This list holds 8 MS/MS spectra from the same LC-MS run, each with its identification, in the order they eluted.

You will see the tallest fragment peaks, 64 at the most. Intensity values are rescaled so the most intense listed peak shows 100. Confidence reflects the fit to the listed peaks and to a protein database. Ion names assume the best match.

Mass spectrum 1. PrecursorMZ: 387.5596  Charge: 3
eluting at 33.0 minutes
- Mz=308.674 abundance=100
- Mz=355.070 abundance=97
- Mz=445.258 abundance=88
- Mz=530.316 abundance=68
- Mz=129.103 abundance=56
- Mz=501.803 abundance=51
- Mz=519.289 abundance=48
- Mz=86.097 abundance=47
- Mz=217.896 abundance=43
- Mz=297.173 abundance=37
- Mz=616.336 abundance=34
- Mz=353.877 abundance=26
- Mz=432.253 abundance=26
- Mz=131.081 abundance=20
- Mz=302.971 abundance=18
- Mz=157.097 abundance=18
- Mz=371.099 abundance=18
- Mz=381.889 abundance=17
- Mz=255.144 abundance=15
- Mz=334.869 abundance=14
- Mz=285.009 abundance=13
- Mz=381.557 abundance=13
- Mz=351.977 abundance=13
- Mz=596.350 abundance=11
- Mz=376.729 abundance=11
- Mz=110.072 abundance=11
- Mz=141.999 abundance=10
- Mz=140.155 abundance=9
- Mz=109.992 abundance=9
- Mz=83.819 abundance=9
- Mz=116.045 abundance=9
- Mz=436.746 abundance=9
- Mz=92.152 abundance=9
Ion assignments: 596.350: y6+, 376.729: y7++, 297.173: y8+++, 501.803: y9++, 334.869: y9+++, 530.316: y10++, 353.877: y10+++, 445.258: b9++, 255.144: y2-NH3+, 436.746: b9-NH3++, 131.081: a2+, 381.557: prec-H2O+++, 381.889: prec-NH3+++, 86.097: immonium L/I, 110.072: immonium H
Assignment: TGLHRGPGLPR, probability 99%

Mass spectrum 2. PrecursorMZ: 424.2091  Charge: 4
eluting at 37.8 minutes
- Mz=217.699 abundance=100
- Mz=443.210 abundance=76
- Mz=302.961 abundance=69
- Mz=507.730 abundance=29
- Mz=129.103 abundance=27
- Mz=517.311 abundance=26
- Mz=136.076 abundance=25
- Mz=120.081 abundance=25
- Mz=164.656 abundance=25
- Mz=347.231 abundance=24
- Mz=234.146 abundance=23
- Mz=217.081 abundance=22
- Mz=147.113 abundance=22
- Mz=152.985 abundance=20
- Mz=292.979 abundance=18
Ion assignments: 147.113: y1+, 234.146: y2+, 347.231: y3+, 443.210: b8++, 507.730: b9++, 129.103: y1-H2O+, 120.081: immonium F
Assignment: ARREAGEDEEGFLSK, probability 90%

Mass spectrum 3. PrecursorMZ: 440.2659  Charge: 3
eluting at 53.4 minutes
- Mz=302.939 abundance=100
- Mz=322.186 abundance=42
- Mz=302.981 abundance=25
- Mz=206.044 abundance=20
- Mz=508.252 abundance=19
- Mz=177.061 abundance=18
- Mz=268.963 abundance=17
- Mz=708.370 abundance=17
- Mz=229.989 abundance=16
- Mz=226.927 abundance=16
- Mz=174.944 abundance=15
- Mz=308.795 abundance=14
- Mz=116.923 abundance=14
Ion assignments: 322.186: y2+, 508.252: y4+, 708.370: y6+
Assignment: KKLQLSLADFR, probability 90%

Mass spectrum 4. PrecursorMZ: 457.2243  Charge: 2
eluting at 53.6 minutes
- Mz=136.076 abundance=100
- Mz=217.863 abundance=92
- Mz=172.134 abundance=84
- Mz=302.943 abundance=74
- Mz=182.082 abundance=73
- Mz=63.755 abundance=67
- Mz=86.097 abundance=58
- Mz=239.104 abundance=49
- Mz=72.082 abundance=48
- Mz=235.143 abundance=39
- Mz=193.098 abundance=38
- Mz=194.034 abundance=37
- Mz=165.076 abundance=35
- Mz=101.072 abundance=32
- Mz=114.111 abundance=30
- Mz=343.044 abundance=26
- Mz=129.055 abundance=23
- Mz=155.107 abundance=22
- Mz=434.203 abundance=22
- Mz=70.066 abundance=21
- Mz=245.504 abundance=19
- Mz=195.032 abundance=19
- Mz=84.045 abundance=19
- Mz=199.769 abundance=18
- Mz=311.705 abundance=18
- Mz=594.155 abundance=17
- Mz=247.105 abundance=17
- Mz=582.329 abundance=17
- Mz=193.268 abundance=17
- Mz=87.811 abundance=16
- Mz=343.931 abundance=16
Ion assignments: 182.082: y1+, 239.104: y2+, 434.203: b4+, 235.143: a2+, 72.082: immonium V, 84.045: immonium Q-NH3, 86.097: immonium L/I, 101.072: immonium Q, 136.076: immonium Y
Assignment: VYNGLQGY, probability 90%

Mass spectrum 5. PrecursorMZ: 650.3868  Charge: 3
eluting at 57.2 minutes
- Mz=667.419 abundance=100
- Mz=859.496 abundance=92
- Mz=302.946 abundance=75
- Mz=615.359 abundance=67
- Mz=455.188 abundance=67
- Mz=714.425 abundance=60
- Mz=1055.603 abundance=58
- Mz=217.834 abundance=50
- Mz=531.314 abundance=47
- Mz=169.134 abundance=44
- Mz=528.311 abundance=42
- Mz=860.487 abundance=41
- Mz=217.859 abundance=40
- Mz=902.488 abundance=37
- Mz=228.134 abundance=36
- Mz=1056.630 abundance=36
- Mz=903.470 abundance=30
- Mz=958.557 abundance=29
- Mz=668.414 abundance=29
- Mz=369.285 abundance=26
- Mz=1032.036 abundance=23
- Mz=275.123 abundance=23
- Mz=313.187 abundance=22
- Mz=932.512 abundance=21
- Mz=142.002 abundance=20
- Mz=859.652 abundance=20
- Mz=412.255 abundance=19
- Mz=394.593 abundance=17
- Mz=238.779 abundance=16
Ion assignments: 531.314: y5+, 859.496: y9+, 958.557: y10+, 1055.603: y11+, 528.311: y11++, 228.134: b2+, 313.187: int. PSK, 412.255: int. PSKV
Assignment: VQPSKVVGVPVGSALPSTVK, probability 90%

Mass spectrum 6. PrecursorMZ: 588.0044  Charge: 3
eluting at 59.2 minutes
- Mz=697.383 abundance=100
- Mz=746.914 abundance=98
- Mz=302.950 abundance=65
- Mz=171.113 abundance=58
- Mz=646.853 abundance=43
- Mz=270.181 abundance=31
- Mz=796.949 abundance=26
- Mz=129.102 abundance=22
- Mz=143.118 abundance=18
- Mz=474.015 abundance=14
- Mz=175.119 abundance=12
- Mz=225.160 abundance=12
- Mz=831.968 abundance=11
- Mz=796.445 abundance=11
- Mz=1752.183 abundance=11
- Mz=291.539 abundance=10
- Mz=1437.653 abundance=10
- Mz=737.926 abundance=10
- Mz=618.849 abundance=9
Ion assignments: 175.119: y1+, 646.853: y13++, 697.383: y14++, 746.914: y15++, 796.445: y16++, 831.968: y17++, 171.113: b2+, 270.181: b3+, 143.118: a2+
Assignment: VAVVTGSTSGIGFAIARR, probability 90%

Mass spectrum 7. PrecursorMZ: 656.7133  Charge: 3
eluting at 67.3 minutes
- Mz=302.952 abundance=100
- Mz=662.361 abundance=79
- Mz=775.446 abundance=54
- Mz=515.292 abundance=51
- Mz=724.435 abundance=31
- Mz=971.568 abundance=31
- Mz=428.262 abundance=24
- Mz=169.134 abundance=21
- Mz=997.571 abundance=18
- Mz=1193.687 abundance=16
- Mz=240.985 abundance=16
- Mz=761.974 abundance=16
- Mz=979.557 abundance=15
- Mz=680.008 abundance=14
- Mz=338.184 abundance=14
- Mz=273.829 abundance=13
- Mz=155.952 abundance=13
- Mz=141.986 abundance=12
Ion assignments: 428.262: y4+, 515.292: y5+, 662.361: y6+, 775.446: y7+, 971.568: y9+, 724.435: b8+, 997.571: b11+, 1193.687: b13+, 979.557: b11-H2O+
Assignment: KGLPLGSAVSSPVLFSPVGR, probability 90%

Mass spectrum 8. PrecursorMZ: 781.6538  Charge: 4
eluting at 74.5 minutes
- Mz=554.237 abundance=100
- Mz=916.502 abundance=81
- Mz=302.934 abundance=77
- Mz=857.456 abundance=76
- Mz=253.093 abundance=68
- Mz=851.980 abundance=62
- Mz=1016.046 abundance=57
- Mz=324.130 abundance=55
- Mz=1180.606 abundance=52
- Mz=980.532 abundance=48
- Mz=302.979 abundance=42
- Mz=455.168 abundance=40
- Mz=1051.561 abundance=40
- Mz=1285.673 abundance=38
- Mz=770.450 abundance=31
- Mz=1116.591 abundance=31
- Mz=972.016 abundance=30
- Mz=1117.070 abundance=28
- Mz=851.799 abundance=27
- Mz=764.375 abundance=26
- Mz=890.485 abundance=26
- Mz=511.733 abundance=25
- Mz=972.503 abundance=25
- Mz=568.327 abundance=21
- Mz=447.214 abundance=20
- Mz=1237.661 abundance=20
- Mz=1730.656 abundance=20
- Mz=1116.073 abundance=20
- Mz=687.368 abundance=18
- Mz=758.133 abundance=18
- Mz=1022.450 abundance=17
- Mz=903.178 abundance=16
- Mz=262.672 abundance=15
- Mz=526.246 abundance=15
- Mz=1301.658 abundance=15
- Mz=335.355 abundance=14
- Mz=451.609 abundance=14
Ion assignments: 770.450: y13++, 851.980: y14++, 568.327: y14+++, 916.502: y15++, 980.532: y16++, 1016.046: y17++, 1051.561: y18++, 1116.073: y19++, 1180.606: y20++, 1285.673: y22++, 857.456: y22+++, 890.485: y23+++, 253.093: b2+, 324.130: b3+, 455.168: b4+, 554.237: b5+, 764.375: b7+, 447.214: b8++, 1022.450: b9+, 511.733: b9++, 972.016: y16-NH3++, 526.246: a5+
Assignment: DHAMVPLEEAAQEYQEKLQVALGELRR, probability 90%

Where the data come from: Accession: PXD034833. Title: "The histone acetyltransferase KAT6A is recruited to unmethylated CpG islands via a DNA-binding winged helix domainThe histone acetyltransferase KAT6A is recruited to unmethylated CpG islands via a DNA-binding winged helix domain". Taxonomy: Homo sapiens. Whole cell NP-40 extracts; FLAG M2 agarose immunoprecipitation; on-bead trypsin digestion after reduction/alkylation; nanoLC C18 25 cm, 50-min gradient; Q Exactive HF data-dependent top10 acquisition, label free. The sample: strain: HEK293; material: cells; extract: FLAG immunoprecipitation. Proteins were proteolysed with trypsin. Fragmentation was carried out by HCD, with Q Exactive HF as the instrument.